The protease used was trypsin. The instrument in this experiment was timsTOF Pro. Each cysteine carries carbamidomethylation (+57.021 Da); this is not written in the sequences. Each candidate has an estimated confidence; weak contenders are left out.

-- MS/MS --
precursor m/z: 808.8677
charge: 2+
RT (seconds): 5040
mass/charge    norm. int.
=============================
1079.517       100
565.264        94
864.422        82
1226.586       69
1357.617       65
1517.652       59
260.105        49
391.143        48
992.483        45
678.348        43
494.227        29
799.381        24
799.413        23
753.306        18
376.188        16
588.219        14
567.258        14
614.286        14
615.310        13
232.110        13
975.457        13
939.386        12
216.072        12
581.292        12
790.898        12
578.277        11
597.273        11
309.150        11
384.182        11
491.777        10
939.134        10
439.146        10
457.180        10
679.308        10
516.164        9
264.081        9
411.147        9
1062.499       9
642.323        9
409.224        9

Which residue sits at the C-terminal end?
It is lysine (K).

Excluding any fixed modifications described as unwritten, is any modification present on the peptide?
None.

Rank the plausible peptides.
VCMFSQWIADTMK [99%]

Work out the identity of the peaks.
232.110 [a2]; 260.105 [b2]; 391.143 [b3]; 439.146 [int(CMF)]; 494.227 [y4]; 565.264 [y5]; 678.348 [y6]; 679.308 [y11^2]; 753.306 [b6]; 864.422 [y7]; 939.386 [b7]; 975.457 [y8-17]; 992.483 [y8]; 1062.499 [y9-17]; 1079.517 [y9]; 1226.586 [y10]; 1357.617 [y11]; 1517.652 [y12]

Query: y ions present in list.
y4, y5, y6, y7, y8, y9, y10, y11 and y12.

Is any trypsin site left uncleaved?
It has none.

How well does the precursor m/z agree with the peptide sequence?
The expected m/z is 808.8671, making the error +0.7 ppm.